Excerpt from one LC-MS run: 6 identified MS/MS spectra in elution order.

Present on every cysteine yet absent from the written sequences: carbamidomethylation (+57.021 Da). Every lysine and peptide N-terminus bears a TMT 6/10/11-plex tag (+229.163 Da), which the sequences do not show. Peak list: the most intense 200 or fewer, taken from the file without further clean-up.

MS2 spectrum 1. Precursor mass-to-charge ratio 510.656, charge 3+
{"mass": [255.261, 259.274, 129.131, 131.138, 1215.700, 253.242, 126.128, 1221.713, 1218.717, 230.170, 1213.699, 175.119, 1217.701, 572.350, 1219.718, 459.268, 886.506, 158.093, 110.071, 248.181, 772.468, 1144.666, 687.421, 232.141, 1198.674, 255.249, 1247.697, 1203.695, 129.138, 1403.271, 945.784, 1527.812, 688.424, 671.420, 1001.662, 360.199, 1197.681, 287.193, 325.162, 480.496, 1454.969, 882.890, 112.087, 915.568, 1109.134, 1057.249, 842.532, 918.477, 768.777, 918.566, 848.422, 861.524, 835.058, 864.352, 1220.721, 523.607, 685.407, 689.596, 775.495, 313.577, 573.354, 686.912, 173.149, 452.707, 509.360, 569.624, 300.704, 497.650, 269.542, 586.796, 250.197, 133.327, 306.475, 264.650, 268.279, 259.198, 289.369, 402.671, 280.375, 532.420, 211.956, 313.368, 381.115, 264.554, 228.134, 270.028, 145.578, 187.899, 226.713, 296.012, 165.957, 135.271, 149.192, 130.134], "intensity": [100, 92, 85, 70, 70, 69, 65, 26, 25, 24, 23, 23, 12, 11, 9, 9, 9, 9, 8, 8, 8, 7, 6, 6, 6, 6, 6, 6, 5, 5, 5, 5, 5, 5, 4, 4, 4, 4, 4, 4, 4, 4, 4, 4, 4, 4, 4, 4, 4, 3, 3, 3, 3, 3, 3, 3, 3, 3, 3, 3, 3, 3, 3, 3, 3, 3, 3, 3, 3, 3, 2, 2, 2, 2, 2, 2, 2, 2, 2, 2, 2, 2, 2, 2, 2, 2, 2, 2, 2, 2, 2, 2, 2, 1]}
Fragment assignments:
112.087	imm. R-NH3
126.128	tag reporter
129.131	tag reporter
129.138	tag reporter
130.134	tag reporter
131.138	tag reporter
158.093	y1-NH3
175.119	y1
230.170	cleaved tag
232.141	y2
259.198	a1
287.193	b1
360.199	y3
459.268	y4
572.350	y5
573.354	y5 13C
671.420	y6
772.468	y7
886.506	y8
Call: GKNTVIVQGR
Probability: 90%
Calculated mass: 1528.9455 Da
Measured neutral mass: 1528.946 Da
Stretches of unproven order: none

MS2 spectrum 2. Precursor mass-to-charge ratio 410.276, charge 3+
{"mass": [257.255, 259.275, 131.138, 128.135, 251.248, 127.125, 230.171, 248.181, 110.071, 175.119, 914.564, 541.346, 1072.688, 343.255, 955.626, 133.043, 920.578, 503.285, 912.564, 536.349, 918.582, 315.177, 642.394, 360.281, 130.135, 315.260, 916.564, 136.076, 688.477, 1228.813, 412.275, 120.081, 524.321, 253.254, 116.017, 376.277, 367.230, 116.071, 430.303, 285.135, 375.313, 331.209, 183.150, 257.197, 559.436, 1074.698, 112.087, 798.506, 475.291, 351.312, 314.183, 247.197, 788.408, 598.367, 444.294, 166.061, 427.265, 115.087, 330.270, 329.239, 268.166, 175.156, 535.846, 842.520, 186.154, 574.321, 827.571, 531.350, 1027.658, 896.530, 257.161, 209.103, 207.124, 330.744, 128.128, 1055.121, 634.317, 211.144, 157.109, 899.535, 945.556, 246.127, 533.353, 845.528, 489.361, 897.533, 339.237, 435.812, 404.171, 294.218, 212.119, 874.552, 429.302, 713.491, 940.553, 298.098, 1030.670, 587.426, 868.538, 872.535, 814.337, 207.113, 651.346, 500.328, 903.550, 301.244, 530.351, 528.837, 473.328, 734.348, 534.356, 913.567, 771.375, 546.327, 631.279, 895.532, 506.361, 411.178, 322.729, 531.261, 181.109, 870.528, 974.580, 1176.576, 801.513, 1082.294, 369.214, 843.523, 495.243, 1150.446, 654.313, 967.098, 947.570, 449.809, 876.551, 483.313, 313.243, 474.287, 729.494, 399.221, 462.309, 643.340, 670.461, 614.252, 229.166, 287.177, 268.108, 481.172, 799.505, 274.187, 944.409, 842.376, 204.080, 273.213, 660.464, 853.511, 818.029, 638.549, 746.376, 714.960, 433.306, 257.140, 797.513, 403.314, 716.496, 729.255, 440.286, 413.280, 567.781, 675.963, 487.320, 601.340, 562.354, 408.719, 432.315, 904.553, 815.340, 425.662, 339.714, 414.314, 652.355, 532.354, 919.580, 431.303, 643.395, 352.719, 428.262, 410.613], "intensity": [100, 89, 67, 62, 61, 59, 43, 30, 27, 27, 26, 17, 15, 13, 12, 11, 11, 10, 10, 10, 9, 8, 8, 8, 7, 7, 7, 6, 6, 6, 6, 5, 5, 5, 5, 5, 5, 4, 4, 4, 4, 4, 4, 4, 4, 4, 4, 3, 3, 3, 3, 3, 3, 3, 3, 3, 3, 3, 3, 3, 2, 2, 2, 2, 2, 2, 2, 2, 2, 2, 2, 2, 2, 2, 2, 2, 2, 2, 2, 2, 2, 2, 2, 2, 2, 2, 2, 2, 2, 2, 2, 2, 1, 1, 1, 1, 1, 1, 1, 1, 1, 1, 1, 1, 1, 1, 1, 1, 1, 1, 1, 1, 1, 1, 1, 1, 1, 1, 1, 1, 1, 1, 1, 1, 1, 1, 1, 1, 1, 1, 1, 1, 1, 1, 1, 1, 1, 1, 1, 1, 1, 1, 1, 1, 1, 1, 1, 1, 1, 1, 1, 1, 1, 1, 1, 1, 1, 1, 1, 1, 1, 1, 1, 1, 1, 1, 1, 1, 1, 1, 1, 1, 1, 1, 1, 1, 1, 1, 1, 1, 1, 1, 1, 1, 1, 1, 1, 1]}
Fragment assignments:
112.087	imm. R-NH3
127.125	tag reporter
128.128	tag reporter
128.135	tag reporter
130.135	tag reporter
131.138	tag reporter
157.109	y1-H2O
175.119	y1
230.171	cleaved tag
257.161	y2-NH3
274.187	y2
294.218	b1^2
314.183	y3-NH3
331.209	y3
427.265	y4-NH3
444.294	y4
449.809	b4^2
524.321	y5-NH3
541.346	y5
559.436	a1
587.426	b1
642.394	y6
643.395	y6 13C
670.461	b2-H2O
688.477	b2
955.626	b5
1228.813	precursor
Call: KTPLGVR
Probability: 90%
Calculated mass: 1227.8069 Da
Measured neutral mass: 1227.806 Da
Stretches of unproven order: none

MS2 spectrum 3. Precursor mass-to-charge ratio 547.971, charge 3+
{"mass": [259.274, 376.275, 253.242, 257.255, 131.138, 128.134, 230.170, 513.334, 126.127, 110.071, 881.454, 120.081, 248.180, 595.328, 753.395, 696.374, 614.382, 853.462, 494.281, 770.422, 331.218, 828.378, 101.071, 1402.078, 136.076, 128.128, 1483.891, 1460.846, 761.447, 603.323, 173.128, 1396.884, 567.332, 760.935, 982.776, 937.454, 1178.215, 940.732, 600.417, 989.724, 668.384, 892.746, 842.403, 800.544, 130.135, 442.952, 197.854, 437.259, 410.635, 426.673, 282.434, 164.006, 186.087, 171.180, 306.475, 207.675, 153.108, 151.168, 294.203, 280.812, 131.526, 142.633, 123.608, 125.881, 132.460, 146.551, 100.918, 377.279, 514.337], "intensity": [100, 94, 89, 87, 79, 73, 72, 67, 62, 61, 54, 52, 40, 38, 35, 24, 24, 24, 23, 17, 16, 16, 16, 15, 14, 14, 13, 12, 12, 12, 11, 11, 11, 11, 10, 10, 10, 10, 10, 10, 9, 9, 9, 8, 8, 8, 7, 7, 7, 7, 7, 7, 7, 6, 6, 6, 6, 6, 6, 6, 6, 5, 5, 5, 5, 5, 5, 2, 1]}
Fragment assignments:
101.071	imm. Q
110.071	imm. H
120.081	imm. F
126.127	tag reporter
128.128	tag reporter
128.134	tag reporter
130.135	tag reporter
131.138	tag reporter
136.076	imm. Y
186.087	int GQ
230.170	cleaved tag
331.218	b1
376.275	y1
377.279	y1 13C
494.281	b2
513.334	y2
514.337	y2 13C
567.332	a3
595.328	b3
614.382	y3
668.384	a4
696.374	b4
753.395	b5
761.447	y4
853.462	a6
881.454	b6
Call: TYTTGQFTHK
Probability: 99%
Calculated mass: 1640.8928 Da
Measured neutral mass: 1640.891 Da
Stretches of unproven order: none

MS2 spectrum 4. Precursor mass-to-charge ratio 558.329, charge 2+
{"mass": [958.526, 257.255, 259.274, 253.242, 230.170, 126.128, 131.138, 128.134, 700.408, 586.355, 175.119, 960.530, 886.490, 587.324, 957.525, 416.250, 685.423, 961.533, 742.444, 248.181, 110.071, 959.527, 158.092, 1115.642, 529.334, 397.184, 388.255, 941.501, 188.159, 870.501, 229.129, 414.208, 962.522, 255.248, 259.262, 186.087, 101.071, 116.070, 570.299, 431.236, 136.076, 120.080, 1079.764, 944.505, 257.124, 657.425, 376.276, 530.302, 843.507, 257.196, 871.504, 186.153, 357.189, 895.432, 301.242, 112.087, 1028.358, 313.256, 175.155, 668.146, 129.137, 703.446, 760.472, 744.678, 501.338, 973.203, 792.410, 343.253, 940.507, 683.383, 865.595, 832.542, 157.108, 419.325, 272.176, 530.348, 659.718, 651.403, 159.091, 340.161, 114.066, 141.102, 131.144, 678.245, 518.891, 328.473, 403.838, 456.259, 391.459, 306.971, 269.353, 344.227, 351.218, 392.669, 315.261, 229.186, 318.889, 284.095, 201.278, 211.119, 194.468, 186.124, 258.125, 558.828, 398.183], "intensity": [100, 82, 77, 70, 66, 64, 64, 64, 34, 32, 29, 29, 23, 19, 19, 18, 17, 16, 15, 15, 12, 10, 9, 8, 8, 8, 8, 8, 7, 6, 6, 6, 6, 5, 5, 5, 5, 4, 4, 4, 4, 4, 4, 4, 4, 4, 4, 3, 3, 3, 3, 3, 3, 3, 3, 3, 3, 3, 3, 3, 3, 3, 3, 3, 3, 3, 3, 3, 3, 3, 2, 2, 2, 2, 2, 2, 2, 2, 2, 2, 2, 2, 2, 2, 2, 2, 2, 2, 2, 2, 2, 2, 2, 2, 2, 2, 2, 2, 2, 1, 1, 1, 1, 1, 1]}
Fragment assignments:
101.071	imm. Q
112.087	imm. R-NH3
126.128	tag reporter
128.134	tag reporter
129.137	tag reporter
131.138	tag reporter
131.144	tag reporter
157.108	y1-H2O
158.092	y1-NH3
159.091	imm. W
175.119	y1
229.129	y2-NH3
230.170	cleaved tag
257.124	int GQA
258.125	int GQA 13C
357.189	y3-NH3
388.255	a1
414.208	y4-NH3
416.250	b1
431.236	y4
501.338	a2
529.334	b2
530.302	y5
570.299	y6-NH3
586.355	b3
587.324	y6
657.425	a4
683.383	y7-NH3
685.423	b4
700.408	y7
742.444	b5
870.501	b6
871.504	b6 13C
Call: WIGVGQAR
Probability: 99%
Calculated mass: 1114.6450 Da
Measured neutral mass: 1114.643 Da
Stretches of unproven order: none

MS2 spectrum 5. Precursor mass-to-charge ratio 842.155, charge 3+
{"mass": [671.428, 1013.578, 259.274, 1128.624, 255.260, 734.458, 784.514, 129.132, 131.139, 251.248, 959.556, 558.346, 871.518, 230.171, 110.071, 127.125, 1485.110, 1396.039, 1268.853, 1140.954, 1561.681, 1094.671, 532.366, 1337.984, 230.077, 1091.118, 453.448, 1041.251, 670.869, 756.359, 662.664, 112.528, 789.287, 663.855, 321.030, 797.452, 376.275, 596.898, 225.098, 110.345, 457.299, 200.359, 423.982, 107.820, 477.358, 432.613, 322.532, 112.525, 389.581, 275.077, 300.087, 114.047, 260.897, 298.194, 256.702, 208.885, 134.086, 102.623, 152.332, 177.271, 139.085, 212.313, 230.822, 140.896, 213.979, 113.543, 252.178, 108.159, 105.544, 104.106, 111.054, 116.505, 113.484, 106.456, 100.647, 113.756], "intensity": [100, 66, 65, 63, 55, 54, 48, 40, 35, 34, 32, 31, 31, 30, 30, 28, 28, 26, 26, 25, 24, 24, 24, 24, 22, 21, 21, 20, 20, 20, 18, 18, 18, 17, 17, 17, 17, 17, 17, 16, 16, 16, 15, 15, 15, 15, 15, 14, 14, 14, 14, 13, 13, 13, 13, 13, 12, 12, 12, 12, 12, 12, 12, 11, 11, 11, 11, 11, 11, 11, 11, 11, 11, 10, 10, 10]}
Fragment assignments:
110.071	imm. H
127.125	tag reporter
129.132	tag reporter
131.139	tag reporter
230.171	cleaved tag
376.275	y1
457.299	b2
532.366	y3
558.346	b3
671.428	b4
734.458	y5
784.514	b5
871.518	y6
1013.578	b7
Call: INTLINDNVLNISHTTGVK
Probability: 99%
Calculated mass: 2523.4426 Da
Measured neutral mass: 2523.443 Da
Stretches of unproven order: I1-N2, N6-D7, N8-S13, G17-V18

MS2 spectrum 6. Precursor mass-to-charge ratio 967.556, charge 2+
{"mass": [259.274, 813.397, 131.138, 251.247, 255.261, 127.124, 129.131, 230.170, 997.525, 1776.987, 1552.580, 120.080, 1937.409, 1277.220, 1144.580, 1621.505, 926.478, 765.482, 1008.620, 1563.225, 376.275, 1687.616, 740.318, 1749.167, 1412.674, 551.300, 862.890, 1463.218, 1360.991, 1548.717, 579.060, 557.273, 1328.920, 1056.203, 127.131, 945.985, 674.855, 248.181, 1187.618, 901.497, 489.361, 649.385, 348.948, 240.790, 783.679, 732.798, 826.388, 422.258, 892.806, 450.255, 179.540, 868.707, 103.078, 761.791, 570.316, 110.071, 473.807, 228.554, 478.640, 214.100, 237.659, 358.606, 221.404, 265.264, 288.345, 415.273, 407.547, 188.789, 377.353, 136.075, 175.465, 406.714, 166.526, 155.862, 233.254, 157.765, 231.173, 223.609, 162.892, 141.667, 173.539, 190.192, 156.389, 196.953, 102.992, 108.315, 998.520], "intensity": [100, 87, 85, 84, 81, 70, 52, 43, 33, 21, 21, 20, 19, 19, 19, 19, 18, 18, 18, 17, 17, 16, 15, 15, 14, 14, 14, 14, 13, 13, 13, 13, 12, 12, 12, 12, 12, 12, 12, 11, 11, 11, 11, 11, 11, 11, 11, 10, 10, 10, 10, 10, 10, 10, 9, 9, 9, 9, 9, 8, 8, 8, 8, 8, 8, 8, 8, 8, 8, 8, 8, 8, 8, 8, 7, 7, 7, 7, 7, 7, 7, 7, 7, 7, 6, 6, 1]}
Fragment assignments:
120.080	imm. F
127.124	tag reporter
127.131	tag reporter
129.131	tag reporter
131.138	tag reporter
136.075	imm. Y
230.170	cleaved tag
231.173	cleaved tag 13C
376.275	y1
422.258	a2
450.255	b2
489.361	y2
551.300	b3
813.397	b5
926.478	b6
997.525	b7
998.520	b7 13C
1008.620	y7
1144.580	b8
Call: GYTFDIAFTSLLK
Probability: 99%
Calculated mass: 1933.0966 Da
Measured neutral mass: 1933.097 Da
Stretches of unproven order: G1-Y2, F4-D5, T9-L11

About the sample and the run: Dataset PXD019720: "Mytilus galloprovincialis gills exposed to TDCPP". Sample organism: Mytilus galloprovincialis. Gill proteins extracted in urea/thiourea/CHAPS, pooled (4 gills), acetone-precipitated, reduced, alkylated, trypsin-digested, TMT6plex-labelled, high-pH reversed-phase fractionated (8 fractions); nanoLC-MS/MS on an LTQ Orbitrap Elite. Recorded for this sample: run type: fraction series; material: gills; mixed conditions: control, solvent control (acetone) and TDCPP 10 µg/L at 7 and 28 days; extract: high pH reversed-phase peptide fraction; fraction: fraction 8. Proteins were cut into peptides with trypsin. The spectra were recorded on LTQ Orbitrap Elite.